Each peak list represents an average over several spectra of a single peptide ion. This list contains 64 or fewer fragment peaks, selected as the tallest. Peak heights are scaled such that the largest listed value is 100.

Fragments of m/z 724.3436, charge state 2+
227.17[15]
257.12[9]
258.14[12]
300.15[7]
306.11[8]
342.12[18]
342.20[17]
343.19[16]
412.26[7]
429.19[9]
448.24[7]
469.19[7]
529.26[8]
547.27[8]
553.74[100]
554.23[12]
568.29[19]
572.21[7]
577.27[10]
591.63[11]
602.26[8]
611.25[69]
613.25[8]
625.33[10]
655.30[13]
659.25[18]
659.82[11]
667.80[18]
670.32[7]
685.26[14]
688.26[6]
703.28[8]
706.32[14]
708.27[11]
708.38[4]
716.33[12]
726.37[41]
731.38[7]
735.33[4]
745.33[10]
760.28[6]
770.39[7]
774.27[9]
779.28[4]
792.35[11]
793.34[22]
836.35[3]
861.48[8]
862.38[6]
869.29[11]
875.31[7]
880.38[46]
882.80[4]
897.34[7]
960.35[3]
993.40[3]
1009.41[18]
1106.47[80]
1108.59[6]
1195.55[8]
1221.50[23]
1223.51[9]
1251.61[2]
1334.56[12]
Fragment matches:
448.24 y4
577.27 y5 +E
706.32 y6 +E
793.34 y7 +S
880.38 y8 +S
1009.41 y9 +E
1106.47 y10 +P
553.74 y10²⁺
1221.50 y11 +D
611.25 y11²⁺
1334.56 y12 +L
667.80 y12²⁺
227.17 b2 +LL
342.20 b3 +D
568.29 b5 +PE
655.30 b6 +S
862.38 y8-H2O
602.26 y11-H2O²⁺
342.12 int. DPE
659.25 int. PESSEE
554.23 y10²⁺+i
Candidate sequences:
1. LLDPESSEEETAK | 0.99
PTMs: none
Formula: C60H98N14O27
Calculated mass: 1446.6726 Da
Cleavages seen: 9 of 12
Order not fixed by the main ion series: E10-K13

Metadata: Organism: Zea mays. Ion dissociation was performed by CID.